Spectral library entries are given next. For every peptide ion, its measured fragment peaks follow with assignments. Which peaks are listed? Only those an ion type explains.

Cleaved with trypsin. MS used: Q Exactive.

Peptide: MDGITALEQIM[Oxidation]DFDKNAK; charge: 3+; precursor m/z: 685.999
101.071 14 imm(Q)
102.055 6 imm(E)
104.054 100 imm(M)
120.081 15 imm(F)
129.103 42 y1-H2O+
130.086 11 y1-NH3+
147.113 22 y1+
218.151 13 y2+
219.080 26 a2+
247.075 55 b2+
254.150 16 internal GIT-H2O
268.165 8 internal ITA-H2O
272.161 13 internal GIT
286.176 15 internal ITA
304.097 84 b3+
314.174 3 internal ALE
315.167 4 y3-NH3+
332.193 19 y3+
343.198 10 internal GITA
387.185 7 internal DGIT
389.187 16 internal QIM[Oxidation]
415.222 6 internal TALE
443.260 2 y4-NH3+
460.291 28 y4+
575.320 11 y5+
722.382 21 y6+
820.382 3 y7-NH3+
837.413 22 y7+
920.445 30 y8-CH4SO+
984.445 19 y8+
1033.536 14 y9-CH4SO+
1097.525 18 y9+
1161.590 5 y10-CH4SO+
1208.566 9 y10-NH3+
1225.599 2 y10+
1290.631 9 y11-CH4SO+
1336.620 4 y11-H2O+
1354.615 6 y11+
1403.715 6 y12-CH4SO+
Assignment confidence: 0.99

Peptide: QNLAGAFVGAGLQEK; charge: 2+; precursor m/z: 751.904
101.071 32 a1+
102.056 5 imm(E)
120.081 42 imm(F)
129.066 6 internal AG
129.102 34 y1-H2O+
130.086 10 y1-NH3+
143.119 5 internal GL-CO
147.113 25 y1+
157.133 6 internal LA-CO
171.113 7 internal GL
185.129 8 internal LA
200.103 7 internal AGA
200.140 6 internal NL-CO
215.114 6 a2+
225.099 66 b2-H2O+
226.082 59 b2-NH3+
228.134 14 internal NL
230.112 5 internal QE-CO
242.149 18 internal LQ
243.109 85 b2+
258.111 4 internal QE
258.145 22 y2-H2O+
276.132 14 internal GAF
276.159 8 y2+
299.171 27 internal NLA
338.183 22 b3-H2O+
339.166 78 b3-NH3+
356.192 52 b3+
386.203 24 y3-H2O+
387.186 39 y3-NH3+
404.215 20 y3+
409.221 11 b4-H2O+
410.201 32 b4-NH3+
427.228 5 b4+
467.225 49 b5-NH3+
517.304 12 y4+
537.279 9 b6-H2O+
538.266 18 b6-NH3+
574.319 46 y5+
645.360 29 y6+
684.347 22 b7-H2O+
702.380 100 y7+
948.511 29 y9+
1019.554 14 y10+
1076.572 61 y11+
1147.610 21 y12+
Assignment confidence: 0.99

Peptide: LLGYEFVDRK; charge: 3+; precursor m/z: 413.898
102.054 8 imm(E)
112.088 2 imm(R-NH3)
120.081 20 imm(F)
129.103 5 y1-H2O+
130.087 4 y1-NH3+
136.076 100 imm(Y)
143.118 1 internal LG-CO
147.113 4 y1+
171.113 3 internal LG
193.098 81 internal GY-CO
199.181 33 a2+
219.150 4 internal FV-CO
221.092 25 internal GY
227.175 5 b2+
247.145 1 internal FV
249.123 4 internal EF-CO
265.119 6 internal YE-CO
277.119 3 internal EF
284.195 1 b3+
293.114 6 internal YE
303.215 27 y2+
334.177 1 internal LGY
350.135 6 internal GYE
371.204 2 internal VDR
400.228 1 y3-H2O+
401.214 4 y3-NH3+
418.242 15 y3+
478.747 2 y7++
517.312 23 y4+
646.361 1 y5-H2O+
664.379 50 y5+
775.409 21 y6-H2O+
793.421 32 y6+
1013.516 13 y8+
Assignment confidence: 0.99

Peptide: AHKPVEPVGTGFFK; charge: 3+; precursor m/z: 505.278
102.055 23 imm(E)
110.071 36 imm(H)
120.081 100 imm(F)
129.103 90 y1-H2O+
130.086 27 y1-NH3+
147.113 39 y1+
157.096 5 internal VG
169.134 61 internal PV-CO
181.108 17 a2+
197.128 24 internal PV
209.104 79 b2+
227.102 7 internal EP
266.160 8 internal HK
294.182 39 y2+
326.170 8 internal PVE
337.196 7 b3+
363.166 5 internal GTGF
380.211 8 b7++
416.235 6 b4-H2O+
498.270 10 y4+
656.341 64 y6+
662.361 5 b6+
755.414 16 y7+
852.454 31 y8+
Assignment confidence: 0.99